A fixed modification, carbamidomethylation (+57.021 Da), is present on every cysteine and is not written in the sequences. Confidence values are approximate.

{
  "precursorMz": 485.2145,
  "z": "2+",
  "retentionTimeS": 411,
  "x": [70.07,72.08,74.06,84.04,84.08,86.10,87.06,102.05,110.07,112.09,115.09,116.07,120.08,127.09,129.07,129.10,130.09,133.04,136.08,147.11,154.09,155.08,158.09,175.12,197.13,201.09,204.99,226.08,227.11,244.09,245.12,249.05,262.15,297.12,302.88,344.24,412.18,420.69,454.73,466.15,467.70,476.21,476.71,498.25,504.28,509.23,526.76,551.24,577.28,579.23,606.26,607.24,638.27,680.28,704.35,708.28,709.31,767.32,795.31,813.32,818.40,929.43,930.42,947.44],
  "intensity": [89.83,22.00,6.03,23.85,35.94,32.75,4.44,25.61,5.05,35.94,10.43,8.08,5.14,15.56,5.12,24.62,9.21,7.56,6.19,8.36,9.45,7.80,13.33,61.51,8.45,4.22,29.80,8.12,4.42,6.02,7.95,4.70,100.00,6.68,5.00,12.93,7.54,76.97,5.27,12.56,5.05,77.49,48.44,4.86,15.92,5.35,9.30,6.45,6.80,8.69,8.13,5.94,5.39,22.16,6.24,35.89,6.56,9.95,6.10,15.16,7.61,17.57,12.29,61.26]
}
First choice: ENAELESR plus a sodium ion in place of a proton (+21.982 Da), site not determined 90%
Fragment matches: 84.04 is Imm-E-H2O, 86.10 is Imm-L/I, 87.06 is Imm-N, 102.05 is Imm-E, 112.09 is Imm-R-NH3, 158.09 is y1-NH3, 175.12 is y1, 245.12 is y2-NH3, 249.05 is b2-NH3, 262.15 is y2, 466.15 is b4, 476.21 is p-H2O++, 476.71 is p-NH3++, 504.28 is y4, 551.24 is a5, 579.23 is b5, 680.28 is a6, 704.35 is y6, 708.28 is b6, 767.32 is a7, 795.31 is b7, 818.40 is y7

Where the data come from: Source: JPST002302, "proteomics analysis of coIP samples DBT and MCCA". Sample source (organism): Mus musculus. Sample conditions: genotype: wild type; treatment: anti-MCCA antibody pull-down. The digesting enzyme was trypsin. Acquisition: HCD on Q Exactive.